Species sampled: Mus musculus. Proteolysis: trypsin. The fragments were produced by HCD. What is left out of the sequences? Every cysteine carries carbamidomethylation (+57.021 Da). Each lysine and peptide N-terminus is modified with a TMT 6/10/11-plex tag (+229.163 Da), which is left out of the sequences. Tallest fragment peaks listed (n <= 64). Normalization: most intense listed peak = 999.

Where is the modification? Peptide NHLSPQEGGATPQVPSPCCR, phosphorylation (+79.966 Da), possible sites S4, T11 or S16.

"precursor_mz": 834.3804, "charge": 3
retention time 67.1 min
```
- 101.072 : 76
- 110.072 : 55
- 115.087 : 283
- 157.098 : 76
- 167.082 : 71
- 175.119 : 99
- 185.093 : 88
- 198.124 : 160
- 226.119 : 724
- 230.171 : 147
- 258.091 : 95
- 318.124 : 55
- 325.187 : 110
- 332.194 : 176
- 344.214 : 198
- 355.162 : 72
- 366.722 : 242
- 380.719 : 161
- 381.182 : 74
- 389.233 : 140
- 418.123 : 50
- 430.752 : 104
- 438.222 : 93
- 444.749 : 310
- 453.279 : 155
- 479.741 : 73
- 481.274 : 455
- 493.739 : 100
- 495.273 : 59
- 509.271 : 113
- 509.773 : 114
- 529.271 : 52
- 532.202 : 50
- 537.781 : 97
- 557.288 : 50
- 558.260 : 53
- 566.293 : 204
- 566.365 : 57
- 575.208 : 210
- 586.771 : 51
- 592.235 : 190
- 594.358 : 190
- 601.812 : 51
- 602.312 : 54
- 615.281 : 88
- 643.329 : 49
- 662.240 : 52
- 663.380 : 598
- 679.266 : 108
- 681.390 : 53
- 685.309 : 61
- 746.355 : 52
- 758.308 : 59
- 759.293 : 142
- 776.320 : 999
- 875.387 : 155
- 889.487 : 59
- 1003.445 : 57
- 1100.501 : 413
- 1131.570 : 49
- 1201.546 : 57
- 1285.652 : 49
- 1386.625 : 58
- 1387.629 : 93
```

What is seen for b4++ at 381.182, b6++ at 493.739 and b9++ at 615.281 fits S4 and does not fit T11. What is seen for y6+ at 776.320, y7+ at 875.387 and y9+ at 1100.501 fits S4 and does not fit S16. Assigned site S4: NHLS[Phospho]PQEGGATPQVPSPCCR.

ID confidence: 0.99
Annotated peaks: [(175.119, "y1+"), (592.235, "y4+"), (679.266, "y5+"), (776.320, "y6+"), (875.387, "y7+"), (1003.445, "y8+"), (1100.501, "y9+"), (1201.546, "y10+"), (1386.625, "y13+"), (344.214, "b1+"), (481.274, "b2+"), (594.358, "b3+"), (381.182, "b4++"), (493.739, "b6++"), (558.260, "b7++"), (586.771, "b8++"), (615.281, "b9++"), (318.124, "y2-NH3+"), (575.208, "y4-NH3+"), (662.240, "y5-NH3+"), (758.308, "y6-H2O+"), (759.293, "y6-NH3+"), (685.309, "y13-NH3++"), (663.380, "b4-H3PO4+"), (332.194, "b4-H3PO4++"), (380.719, "b5-H3PO4++"), (444.749, "b6-H3PO4++"), (509.271, "b7-H3PO4++"), (537.781, "b8-H3PO4++"), (1131.570, "b9-H3PO4+"), (566.293, "b9-H3PO4++"), (601.812, "b10-H3PO4++"), (453.279, "a2+"), (566.365, "a3+"), (157.098, "PS-CO internal"), (167.082, "PS-H2O internal"), (185.093, "PS internal"), (198.124, "PQ-CO internal"), (226.119, "PQ internal"), (258.091, "PC internal"), (325.187, "PQV internal"), (355.162, "PQE internal"), (418.123, "PCC internal"), (101.072, "imm Q"), (110.072, "imm H"), (230.171, "cleaved tag"), (509.773, "b7-H3PO4++ 13C"), (602.312, "b10-H3PO4++ 13C"), (1387.629, "y13+ 13C")]